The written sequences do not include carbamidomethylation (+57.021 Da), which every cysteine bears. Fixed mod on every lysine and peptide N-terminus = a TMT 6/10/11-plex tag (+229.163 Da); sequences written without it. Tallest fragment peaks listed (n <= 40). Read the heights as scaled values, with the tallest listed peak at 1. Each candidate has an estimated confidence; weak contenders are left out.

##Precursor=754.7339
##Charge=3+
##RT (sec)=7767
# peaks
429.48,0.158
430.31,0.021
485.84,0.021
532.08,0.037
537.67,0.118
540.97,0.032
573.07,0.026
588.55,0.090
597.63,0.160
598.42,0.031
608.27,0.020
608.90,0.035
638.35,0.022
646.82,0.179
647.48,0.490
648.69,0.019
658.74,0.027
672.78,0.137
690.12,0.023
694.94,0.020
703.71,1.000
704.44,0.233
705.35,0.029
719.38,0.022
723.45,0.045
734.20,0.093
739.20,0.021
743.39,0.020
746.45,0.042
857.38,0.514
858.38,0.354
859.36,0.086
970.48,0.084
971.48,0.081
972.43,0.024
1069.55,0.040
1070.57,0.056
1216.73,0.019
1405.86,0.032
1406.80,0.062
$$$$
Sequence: AHSLPEDTLVLPPASSDQR
P(correct): 90%
Chemical formula: C95[13C]4H161N26[15N]O33 | Matched intensity: 59% | Cleavages seen: 5 of 18 | Organism: Rattus norvegicus | Neutral mass: 2261.180 Da | Order not shown by the fragments: A1-L4, P5-T8, P12-R19
What each peak is:
* 857.38 = y8
* 429.48 = y8^2+
* 970.48 = y9
* 485.84 = y9^2+
* 1069.55 = y10
* 638.35 = b4
* 540.97 = b8^2+
* 597.63 = b9^2+
* 646.82 = b10^2+
* 1405.86 = b11
* 703.71 = b11^2+
* 588.55 = b9-18^2+
* 858.38 = y8 13C

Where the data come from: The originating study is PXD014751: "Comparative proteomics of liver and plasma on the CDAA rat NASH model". In terms of species, the sample is from Rattus norvegicus. Conditions of this sample: strain: Han Wistar (RjHan:WI); time: 12 weeks on diet; diet: CDAA and CSAA animals mixed in one TMT plex. Protease for the digest: trypsin. MS/MS on Orbitrap Fusion Lumos, fragmentation by CID. Fragment tolerance: 0.5 m/z.